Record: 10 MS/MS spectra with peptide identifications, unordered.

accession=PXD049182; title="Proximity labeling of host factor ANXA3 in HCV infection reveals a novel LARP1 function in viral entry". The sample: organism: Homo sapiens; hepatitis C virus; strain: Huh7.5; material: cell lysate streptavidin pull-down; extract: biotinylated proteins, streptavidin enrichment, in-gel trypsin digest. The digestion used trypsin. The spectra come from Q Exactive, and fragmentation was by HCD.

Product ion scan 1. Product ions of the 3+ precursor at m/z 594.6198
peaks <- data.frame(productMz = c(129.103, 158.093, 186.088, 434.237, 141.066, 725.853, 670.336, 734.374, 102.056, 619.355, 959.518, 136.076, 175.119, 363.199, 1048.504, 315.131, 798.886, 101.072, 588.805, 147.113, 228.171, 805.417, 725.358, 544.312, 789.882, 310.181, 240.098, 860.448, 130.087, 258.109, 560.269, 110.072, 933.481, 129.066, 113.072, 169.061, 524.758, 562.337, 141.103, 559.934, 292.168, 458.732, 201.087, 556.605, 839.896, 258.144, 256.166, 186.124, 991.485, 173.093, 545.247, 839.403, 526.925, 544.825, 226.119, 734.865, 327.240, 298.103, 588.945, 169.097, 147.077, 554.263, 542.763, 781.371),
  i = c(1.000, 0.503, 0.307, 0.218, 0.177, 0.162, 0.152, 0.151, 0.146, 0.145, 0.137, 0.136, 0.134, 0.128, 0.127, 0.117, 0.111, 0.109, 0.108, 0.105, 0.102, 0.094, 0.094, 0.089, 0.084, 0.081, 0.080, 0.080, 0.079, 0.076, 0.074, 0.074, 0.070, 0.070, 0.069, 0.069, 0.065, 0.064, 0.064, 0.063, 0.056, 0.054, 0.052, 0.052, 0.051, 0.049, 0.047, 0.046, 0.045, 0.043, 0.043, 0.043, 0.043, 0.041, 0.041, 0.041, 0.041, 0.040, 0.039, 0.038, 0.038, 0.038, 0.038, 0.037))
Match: NAEQYKDQADK[Carbamidomethyl]ASTR, strong
Bonds covered: 13 of 14; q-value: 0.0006
Peaks accounted for:
imm(Q)	101.072
imm(E)	102.056
imm(Y)	136.076
a2	158.093
b2-NH3	169.061
internal AE-CO	173.093
y1	175.119
b2	186.088
internal AE	201.087
internal EQ-H2O	240.098
internal EQ	258.109
internal YK	292.168
b3-NH3	298.103
y5 2+	310.181
b3	315.131
y3	363.199
y4	434.237
y8-NH3 2+	458.732
y9 2+	524.758
y14 3+	556.605
y10 2+	588.805
parent-NH3 3+	588.945
y5	619.355
y11 2+	670.336
y12-H2O 2+	725.358
y12-NH3 2+	725.853
y6	734.374
y13-H2O 2+	789.882
y13 2+	798.886
y7	805.417
y8	933.481
y9	1048.504

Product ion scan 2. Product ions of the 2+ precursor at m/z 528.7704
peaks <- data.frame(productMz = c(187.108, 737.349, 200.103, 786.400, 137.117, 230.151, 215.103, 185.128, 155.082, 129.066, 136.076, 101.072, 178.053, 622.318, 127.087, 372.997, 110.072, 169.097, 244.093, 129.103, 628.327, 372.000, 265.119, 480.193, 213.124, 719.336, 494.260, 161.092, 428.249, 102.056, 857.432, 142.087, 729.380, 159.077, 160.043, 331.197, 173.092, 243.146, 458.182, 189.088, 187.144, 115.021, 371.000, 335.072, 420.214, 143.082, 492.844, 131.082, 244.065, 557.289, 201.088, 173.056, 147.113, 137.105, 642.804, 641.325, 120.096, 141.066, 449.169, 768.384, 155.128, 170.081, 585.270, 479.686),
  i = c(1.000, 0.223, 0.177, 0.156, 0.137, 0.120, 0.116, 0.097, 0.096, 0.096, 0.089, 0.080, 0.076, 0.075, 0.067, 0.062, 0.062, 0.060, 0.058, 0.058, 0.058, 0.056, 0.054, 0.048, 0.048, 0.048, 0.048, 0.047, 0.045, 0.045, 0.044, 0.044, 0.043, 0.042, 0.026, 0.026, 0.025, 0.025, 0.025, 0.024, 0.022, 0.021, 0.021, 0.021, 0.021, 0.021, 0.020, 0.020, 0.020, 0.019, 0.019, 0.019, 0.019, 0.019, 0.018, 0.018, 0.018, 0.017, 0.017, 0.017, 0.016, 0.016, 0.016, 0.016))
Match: AGAAGTAEATAR[Label:13C(6)15N(4)], very strong
Bonds covered: 8 of 11; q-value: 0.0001
Peaks accounted for:
a2	101.072
imm(E)	102.056
b2	129.066
y1	185.128
b3	200.103
y9-H2O 2+	420.214
y4	428.249
y5	557.289
y6	628.327
y7	729.380
y8-H2O	768.384
y8	786.400
y9	857.432

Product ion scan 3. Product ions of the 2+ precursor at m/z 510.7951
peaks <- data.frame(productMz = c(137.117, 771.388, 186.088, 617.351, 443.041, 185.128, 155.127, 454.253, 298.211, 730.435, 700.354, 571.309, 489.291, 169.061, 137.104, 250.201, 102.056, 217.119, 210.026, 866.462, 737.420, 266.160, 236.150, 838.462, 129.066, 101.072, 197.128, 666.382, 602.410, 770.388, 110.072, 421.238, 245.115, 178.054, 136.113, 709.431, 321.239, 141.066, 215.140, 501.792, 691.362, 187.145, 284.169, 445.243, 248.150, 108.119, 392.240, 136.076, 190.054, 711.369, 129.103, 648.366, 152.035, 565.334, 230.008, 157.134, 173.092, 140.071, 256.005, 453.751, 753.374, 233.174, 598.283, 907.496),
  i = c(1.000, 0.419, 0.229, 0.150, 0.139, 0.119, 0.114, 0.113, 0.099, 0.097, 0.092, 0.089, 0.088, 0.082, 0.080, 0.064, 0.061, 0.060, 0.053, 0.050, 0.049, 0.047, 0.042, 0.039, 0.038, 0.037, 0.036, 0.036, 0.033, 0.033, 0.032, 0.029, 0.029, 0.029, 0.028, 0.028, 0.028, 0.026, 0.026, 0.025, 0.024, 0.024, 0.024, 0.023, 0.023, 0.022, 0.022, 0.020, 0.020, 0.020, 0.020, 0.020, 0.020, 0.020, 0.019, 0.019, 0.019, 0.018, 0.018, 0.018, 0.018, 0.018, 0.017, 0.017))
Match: LK[Label:13C(6)15N(2)]AEGSEIR[Label:13C(6)15N(4)], very strong
Bonds covered: 6 of 8; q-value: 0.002
Peaks accounted for:
imm(E)	102.056
y1	185.128
b2-NH3	233.174
b2	250.201
y2	298.211
b3	321.239
y8-H2O 2+	445.243
y8 2+	454.253
b5-H2O	489.291
parent-H2O 2+	501.792
y5	571.309
y6	700.354
y7-H2O	753.374
y7	771.388
y8	907.496

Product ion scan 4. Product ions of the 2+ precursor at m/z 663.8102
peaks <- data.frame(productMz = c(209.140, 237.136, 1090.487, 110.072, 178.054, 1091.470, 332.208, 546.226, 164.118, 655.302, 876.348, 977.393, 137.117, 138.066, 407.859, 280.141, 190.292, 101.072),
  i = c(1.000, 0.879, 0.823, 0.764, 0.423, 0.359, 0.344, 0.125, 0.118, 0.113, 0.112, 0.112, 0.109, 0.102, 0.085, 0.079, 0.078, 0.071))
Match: HVLTGSADNSC[Carbamidomethyl]R[Label:13C(6)15N(4)], strong
Bonds covered: 4 of 11; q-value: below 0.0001
Peaks accounted for:
imm(H)	110.072
a2	209.140
b2	237.136
b3-H2O	332.208
y4	546.226
parent-NH3 2+	655.302
y8	876.348
y9	977.393
y10	1090.487

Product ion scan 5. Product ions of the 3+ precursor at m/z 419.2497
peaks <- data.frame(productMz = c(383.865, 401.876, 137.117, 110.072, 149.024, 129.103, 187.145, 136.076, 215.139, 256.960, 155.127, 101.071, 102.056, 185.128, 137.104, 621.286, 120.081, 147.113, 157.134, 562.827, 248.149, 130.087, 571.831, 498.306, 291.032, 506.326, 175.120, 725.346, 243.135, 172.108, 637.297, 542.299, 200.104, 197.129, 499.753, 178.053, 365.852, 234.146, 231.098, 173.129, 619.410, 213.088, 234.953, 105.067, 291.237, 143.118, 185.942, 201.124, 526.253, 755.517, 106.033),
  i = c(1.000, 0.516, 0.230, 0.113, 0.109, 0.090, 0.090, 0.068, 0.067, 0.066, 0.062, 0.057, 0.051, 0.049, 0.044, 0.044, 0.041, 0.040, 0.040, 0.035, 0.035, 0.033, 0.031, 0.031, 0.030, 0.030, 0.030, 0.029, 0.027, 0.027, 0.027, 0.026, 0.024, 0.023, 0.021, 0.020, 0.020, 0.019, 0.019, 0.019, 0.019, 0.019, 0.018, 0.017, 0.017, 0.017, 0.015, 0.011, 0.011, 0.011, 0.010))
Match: LEEEK[Label:13C(6)15N(2)]LSQK[Label:13C(6)15N(2)]K[Label:13C(6)15N(2)], strong
Bonds covered: 7 of 9; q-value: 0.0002
Peaks accounted for:
imm(Q)	101.071
imm(E)	102.056
y1-H2O	137.117
y1	155.127
a2	215.139
b2	243.135
y2	291.237
y8-H2O 2+	498.306
y4	506.326
b9-H2O 2+	542.299
y9-H2O 2+	562.827
y9 2+	571.831
y5	619.410
y6	755.517

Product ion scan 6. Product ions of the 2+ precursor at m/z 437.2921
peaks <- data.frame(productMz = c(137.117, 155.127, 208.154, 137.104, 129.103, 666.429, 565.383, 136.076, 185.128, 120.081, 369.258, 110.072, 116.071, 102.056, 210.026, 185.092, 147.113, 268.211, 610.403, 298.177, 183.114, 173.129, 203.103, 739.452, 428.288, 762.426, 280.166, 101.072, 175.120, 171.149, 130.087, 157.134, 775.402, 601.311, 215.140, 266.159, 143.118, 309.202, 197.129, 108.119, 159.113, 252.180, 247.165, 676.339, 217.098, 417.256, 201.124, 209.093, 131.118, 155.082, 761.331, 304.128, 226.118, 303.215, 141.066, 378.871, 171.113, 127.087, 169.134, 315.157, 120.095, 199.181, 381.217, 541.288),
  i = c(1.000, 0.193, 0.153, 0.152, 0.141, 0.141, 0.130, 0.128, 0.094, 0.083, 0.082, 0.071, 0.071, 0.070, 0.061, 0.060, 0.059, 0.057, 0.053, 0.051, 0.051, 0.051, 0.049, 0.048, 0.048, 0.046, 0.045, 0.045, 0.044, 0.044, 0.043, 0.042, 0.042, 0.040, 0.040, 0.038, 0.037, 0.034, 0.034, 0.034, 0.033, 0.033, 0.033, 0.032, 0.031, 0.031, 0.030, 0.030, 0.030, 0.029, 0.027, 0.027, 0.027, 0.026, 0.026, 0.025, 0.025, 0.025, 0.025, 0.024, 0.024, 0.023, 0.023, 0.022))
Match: AK[Label:13C(6)15N(2)]TPVTLK[Label:13C(6)15N(2)], very strong
Bonds covered: 5 of 7; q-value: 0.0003
Peaks accounted for:
y1-H2O	137.117
y1	155.127
b2	208.154
y2	268.211
b3	309.202
y3	369.258
parent-H2O 2+	428.288
y5	565.383
y6	666.429

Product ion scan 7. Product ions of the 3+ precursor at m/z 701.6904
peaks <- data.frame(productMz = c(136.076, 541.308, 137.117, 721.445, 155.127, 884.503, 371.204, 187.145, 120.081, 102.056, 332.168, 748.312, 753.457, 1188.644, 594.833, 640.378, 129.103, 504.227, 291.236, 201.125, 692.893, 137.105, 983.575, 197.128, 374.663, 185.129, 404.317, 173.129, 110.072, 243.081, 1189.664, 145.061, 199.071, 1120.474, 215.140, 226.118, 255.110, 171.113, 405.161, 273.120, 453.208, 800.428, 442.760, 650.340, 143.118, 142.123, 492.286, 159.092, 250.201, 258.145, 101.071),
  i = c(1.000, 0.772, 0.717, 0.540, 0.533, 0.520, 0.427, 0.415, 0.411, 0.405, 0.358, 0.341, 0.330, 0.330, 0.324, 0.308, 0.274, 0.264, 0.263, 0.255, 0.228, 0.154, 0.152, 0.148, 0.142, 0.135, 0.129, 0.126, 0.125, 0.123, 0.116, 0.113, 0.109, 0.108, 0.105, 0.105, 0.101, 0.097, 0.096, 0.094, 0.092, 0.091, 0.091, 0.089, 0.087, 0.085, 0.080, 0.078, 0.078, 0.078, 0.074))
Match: VPFC[Carbamidomethyl]PM[Oxidation]VGSEVYSTEIK[Label:13C(6)15N(2)]K[Label:13C(6)15N(2)], very strong
Bonds covered: 9 of 17; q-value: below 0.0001
Peaks accounted for:
imm(E)	102.056
imm(F)	120.081
imm(Y)	136.076
y1-H2O	137.117
y1	155.127
b2	197.128
y2	291.236
y3	404.317
internal PFC[Carbamidomethyl]	405.161
y7 2+	442.760
y8 2+	492.286
b4	504.227
y6	721.445
b6	748.312
y14 2+	800.428
y7	884.503
y8	983.575
b10	1120.474

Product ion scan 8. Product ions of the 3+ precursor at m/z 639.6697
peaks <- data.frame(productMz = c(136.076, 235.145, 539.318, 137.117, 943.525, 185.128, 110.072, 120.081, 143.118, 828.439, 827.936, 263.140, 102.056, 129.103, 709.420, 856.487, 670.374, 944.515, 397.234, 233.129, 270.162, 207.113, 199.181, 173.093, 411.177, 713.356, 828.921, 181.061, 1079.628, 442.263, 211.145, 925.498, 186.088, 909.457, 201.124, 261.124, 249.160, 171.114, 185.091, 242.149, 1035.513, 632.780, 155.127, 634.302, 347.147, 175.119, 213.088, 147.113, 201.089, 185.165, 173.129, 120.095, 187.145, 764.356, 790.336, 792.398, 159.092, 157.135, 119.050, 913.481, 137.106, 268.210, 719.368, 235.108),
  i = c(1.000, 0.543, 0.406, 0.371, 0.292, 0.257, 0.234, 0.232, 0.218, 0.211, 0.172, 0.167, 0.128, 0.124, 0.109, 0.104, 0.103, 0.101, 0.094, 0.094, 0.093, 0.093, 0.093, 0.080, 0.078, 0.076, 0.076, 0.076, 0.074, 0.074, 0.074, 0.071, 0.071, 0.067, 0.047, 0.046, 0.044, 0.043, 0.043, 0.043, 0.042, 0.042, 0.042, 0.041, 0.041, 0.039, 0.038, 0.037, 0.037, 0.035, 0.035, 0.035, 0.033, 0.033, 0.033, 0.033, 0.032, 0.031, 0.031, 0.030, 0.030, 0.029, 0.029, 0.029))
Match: VYAEDPYK[Label:13C(6)15N(2)]SFGLPSIGR[Label:13C(6)15N(4)], very strong
Bonds covered: 12 of 16; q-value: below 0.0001
Peaks accounted for:
imm(E)	102.056
imm(F)	120.081
imm(Y)	136.076
internal GL-CO	143.118
internal GL	171.114
internal AE-CO	173.093
internal SI-CO	173.129
internal PS	185.091
y1	185.128
internal AE	201.089
internal SI	201.124
internal YA-CO	207.113
internal LP	211.145
internal DP	213.088
internal PY-CO	233.129
internal YA	235.108
a2	235.145
y2	242.149
internal PY	261.124
b2	263.140
y5 2+	270.162
internal PYK[Label:13C(6)15N(2)]	397.234
y4	442.263
y5	539.318
y12 2+	670.374
y7	709.420
y13-NH3 2+	719.368
y14 2+	792.398
y15 2+	827.936
y15 2+ isotope	828.439
y8	856.487
y16 2+	909.457
y9-H2O	925.498
y9	943.525
y10	1079.628

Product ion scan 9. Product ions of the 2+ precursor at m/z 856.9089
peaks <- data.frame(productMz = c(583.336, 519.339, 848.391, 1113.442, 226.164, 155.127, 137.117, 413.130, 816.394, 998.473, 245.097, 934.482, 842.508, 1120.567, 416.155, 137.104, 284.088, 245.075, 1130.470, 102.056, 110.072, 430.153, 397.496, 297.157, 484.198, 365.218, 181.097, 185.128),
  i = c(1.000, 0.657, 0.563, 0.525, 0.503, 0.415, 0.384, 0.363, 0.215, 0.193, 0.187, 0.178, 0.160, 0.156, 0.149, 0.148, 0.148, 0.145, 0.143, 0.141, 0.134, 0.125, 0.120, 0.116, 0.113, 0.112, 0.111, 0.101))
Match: QGDEVSVHYDPM[Oxidation]IAK[Label:13C(6)15N(2)], strong
Bonds covered: 5 of 14; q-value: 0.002
Peaks accounted for:
imm(E)	102.056
imm(H)	110.072
y1-H2O	137.117
y1	155.127
internal IA	185.128
y2	226.164
internal DE	245.075
internal PM[Oxidation]	245.097
b3-NH3	284.088
b4-NH3	413.130
internal HYD	416.155
b4	430.153
y5-CH4SO	519.339
y5	583.336
parent-NH3 2+	848.391
y8-CH4SO	934.482
y8	998.473
b10-NH3	1113.442
b10	1130.470

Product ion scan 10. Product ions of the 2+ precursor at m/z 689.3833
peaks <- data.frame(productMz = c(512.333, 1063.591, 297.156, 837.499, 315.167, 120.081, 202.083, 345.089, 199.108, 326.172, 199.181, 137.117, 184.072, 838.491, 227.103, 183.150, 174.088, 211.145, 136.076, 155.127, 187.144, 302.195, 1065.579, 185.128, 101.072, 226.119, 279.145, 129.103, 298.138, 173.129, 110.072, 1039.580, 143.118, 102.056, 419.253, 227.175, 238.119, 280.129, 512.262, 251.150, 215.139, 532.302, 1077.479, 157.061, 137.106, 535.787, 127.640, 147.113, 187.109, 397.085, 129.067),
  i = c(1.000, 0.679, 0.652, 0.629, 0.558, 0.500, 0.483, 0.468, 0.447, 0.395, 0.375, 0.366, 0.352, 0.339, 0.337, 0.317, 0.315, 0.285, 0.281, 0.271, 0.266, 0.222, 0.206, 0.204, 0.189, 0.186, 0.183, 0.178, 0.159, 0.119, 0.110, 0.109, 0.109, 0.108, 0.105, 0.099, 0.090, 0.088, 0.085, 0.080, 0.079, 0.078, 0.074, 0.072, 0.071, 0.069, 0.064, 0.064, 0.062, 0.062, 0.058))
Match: NSIPEPIDPLFK[Label:13C(6)15N(2)], very strong
Bonds covered: 6 of 11; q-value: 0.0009
Peaks accounted for:
imm(E)	102.056
imm(F)	120.081
y1-H2O	137.117
y1	155.127
a2	174.088
internal IP-CO	183.150
b2-H2O	184.072
internal PE-CO	199.108
b2	202.083
internal IP	211.145
internal PE	227.103
b3-H2O	297.156
b3-NH3	298.138
y2	302.195
b3	315.167
internal PID	326.172
y7 2+	419.253
y4	512.333
y9 2+	532.302
y7	837.499
y9	1063.591